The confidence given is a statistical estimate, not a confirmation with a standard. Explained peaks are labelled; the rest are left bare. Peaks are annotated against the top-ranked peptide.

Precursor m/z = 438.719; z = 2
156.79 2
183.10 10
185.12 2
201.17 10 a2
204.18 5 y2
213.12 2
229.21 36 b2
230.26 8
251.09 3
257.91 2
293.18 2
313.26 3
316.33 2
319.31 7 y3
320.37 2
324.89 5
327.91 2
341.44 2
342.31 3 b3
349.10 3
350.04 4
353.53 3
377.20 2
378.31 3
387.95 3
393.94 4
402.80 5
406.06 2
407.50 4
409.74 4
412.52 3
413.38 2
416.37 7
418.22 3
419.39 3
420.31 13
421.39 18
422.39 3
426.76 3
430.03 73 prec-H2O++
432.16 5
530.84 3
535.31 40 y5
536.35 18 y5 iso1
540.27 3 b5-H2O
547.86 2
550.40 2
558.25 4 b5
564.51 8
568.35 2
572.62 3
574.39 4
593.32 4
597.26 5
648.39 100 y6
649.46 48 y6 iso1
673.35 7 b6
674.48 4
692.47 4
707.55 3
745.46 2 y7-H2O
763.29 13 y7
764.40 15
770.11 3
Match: IDITDDGK
Chance of being right: 95%
Alternative assignments: -
Modified residues: none; Molecular formula: C36H61N9O16; Protein's organism: Butyrivibrio fibrisolvens; Observed mass: 875.423 Da; Residues the ladder does not order: T4-D5, G7-K8

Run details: Digested with trypsin. These are CID spectra. The fragment scans are low resolution (about ±0.5 m/z).